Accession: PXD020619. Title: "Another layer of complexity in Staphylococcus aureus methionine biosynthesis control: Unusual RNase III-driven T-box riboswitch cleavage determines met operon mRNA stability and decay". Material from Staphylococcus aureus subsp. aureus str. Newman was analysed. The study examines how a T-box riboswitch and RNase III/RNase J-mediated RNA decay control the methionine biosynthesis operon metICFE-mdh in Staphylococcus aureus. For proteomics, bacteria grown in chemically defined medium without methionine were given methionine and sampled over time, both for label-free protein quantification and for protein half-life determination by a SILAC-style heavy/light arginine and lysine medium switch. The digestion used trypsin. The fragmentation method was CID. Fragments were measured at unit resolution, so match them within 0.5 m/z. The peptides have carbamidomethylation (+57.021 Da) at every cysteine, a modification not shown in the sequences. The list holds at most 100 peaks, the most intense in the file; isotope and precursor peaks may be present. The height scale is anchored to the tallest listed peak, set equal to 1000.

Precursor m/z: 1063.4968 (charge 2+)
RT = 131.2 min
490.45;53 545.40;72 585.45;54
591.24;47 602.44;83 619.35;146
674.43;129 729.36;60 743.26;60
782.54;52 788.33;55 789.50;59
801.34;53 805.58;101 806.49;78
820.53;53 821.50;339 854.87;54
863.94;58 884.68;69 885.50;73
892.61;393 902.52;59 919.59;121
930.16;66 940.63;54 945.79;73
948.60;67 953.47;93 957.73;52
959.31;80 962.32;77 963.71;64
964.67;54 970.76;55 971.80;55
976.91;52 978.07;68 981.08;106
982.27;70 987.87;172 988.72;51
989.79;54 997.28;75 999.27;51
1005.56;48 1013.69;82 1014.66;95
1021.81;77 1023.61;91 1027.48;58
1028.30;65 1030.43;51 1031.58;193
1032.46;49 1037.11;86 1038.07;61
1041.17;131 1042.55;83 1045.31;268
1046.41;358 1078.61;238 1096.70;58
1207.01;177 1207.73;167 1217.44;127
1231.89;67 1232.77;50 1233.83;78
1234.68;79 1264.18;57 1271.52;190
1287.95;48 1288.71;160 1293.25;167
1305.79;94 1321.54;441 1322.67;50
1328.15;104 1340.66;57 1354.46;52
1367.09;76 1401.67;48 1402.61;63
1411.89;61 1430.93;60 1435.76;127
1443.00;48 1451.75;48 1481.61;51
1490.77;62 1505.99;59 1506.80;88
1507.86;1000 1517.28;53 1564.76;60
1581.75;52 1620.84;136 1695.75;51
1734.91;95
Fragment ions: y4 = 545.40 | y5 +E = 674.43 | y6 +F = 821.50 | y7 +A = 892.61 | y8 +W = 1078.61 | y9 +E = 1207.73 | y10 +N = 1321.54 | y11 +W = 1507.86 | y12 +I = 1620.84 | y13 +N = 1734.91 | b5 = 619.35 | b6 +W = 805.58 | b7 +N = 919.59 | b9 +EW = 1234.68 | b10 +A = 1305.79 | b12 +FE = 1581.75 | b13 +N = 1695.75 | y11-NH3 = 1490.77 | b5-NH3 = 602.44 | b6-NH3 = 788.33 | b7-NH3 = 902.52 | b8-H2O = 1030.43 | b8-NH3 = 1031.58 | b9-NH3 = 1217.44 | b10-NH3 = 1288.71 | b11-NH3 = 1435.76 | b12-NH3 = 1564.76 | b8-NH3 M+1 = 1032.46 | y10 M+1 = 1322.67
Putative peptide: YNNNIWNEWAFENYIK(+8)
Certainty: firm
Other contenders: none found
Mods: a heavy SILAC label on K16
Theoretical neutral mass: 2124.9785 Da
Intensity explained: 46%
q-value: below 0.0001
From protein: Thymidylate synthase (thyA, A6QGX8)